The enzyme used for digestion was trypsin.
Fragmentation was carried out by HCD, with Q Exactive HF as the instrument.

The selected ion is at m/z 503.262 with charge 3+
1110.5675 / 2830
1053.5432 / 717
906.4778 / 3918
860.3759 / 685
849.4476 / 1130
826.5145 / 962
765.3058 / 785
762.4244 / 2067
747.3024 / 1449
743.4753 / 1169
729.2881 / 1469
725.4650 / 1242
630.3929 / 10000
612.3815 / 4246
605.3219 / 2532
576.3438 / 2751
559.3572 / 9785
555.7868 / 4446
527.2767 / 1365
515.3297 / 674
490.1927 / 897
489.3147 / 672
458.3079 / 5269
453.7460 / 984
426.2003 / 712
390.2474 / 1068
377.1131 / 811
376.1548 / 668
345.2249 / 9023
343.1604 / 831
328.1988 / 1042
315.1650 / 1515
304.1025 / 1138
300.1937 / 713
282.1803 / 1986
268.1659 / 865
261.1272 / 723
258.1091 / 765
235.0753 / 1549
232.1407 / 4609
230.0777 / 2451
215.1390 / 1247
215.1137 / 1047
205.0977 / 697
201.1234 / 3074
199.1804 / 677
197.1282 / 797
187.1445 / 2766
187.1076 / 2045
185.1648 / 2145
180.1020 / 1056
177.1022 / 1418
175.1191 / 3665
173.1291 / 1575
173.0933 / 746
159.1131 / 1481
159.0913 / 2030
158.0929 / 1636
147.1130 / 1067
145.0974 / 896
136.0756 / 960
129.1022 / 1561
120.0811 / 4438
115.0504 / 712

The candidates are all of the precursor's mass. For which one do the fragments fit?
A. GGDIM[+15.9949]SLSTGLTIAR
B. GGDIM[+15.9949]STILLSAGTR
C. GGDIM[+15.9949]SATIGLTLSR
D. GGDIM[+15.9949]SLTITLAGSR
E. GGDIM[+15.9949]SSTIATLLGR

Answer: E
Matched fragment ions of the b and y series: 6 for A, 5 for B, 5 for C, 5 for D and 12 for E.

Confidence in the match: 99%
Explained peaks: {"y6": 630.3929, "y5": 559.3572, "y3": 345.2249, "y4": 458.3079, "y2": 232.1407, "y6-H2O": 612.3815, "y1": 175.1191, "int. TI-CO": 187.1445, "b3": 230.0777, "y1-NH3": 158.0929, "int. M[+15.9949]S": 235.0753, "a4": 315.1650, "b8-H2O": 747.3024, "int. TI": 215.1390, "y7-H2O": 725.4650, "y7": 743.4753, "y2-NH3": 215.1137, "y3-NH3": 328.1988, "y8-H2O": 826.5145, "b5": 490.1927, "int. AT-CO": 145.0974, "b4": 343.1604, "int. TI-H2O": 197.1282, "b8": 765.3058, "int. AT": 173.0933, "int. IM[+15.9949]": 261.1272, "b5-CH4SO": 426.2003, "b2": 115.0504, "b9-H2O": 860.3759, "int. DIM[+15.9949]": 376.1548}
Likely interfering peptide: VSLVGFGSWSVSKR, charge 3, m/z 503.62; its peaks: b2 187.1076, b3 300.1937, y3 390.2474, y4 489.3147, y5 576.3438, y6 762.4244, y8 906.4778, y9 1053.5432, y10 1110.5675